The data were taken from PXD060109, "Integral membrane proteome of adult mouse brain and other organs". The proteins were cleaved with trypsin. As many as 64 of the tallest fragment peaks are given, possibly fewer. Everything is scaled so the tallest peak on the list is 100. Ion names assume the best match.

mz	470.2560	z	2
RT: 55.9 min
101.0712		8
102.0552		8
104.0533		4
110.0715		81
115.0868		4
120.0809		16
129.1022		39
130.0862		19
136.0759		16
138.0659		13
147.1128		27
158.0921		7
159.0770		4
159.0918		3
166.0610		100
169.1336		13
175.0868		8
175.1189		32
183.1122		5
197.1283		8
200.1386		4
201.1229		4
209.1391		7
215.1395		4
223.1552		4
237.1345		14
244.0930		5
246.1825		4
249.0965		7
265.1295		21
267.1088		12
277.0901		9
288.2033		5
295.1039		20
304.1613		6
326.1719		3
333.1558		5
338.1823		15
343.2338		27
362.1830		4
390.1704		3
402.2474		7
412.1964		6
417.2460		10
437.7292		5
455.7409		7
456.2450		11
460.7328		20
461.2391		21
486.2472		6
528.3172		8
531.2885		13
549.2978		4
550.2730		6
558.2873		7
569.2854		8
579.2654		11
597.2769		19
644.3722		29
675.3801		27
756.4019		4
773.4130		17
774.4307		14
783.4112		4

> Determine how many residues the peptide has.
Residues: 8.

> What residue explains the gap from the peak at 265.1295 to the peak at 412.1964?
The spacing of 147.0669 matches phenylalanine (F), whose residue mass is 147.0684.

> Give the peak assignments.
- 147.1128: y1
- 246.1825: y2
- 343.2338: y3
- 528.3172: y5
- 675.3801: y6
- 166.0610: b1
- 265.1295: b2
- 412.1964: b3
- 597.2769: b5
- 129.1022: y1-H2O
- 130.0862: y1-NH3
- 579.2654: b5-H2O
- 138.0659: a1
- 237.1345: a2
- 569.2854: a5
- 169.1336: PV-CO internal
- 197.1283: PV internal
- 333.1558: FGQ internal
- 101.0712: imm(Q)
- 110.0715: imm(H)
- 120.0809: imm(F)

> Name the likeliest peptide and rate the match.
- (fo)-HVFGQPVK	probable

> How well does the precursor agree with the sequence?
Calculation gives m/z 470.2560, hence an error of 0.0 ppm.

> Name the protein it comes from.
Coronin-1B (Coro1b, Q9WUM3), residues 14 to 21.